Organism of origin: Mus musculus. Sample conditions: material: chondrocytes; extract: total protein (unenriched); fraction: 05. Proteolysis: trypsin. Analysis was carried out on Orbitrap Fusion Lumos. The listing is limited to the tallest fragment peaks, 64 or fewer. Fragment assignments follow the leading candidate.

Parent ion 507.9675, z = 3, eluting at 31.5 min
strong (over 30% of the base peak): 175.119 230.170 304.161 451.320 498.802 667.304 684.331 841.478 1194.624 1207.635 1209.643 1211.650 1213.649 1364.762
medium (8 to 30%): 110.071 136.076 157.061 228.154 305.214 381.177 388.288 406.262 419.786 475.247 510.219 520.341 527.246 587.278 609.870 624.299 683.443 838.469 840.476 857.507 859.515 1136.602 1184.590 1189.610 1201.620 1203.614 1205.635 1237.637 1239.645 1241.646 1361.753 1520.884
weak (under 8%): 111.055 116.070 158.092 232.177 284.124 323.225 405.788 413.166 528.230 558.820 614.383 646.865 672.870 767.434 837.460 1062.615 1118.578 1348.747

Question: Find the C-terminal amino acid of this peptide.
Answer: R = arginine.

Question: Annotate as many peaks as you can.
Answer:
175.119 → y1
304.161 → y2
587.278 → y5
684.331 → y6
558.820 → y7++
406.262 → b1
419.786 → b2++
609.870 → b6++
158.092 → y1-NH3
667.304 → y6-NH3
305.214 → whole tag

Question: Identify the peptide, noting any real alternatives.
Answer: (+304.21)-TK(+304.21)PPGEER, firm

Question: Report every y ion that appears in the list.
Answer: y1, y2, y5, y6 and y7.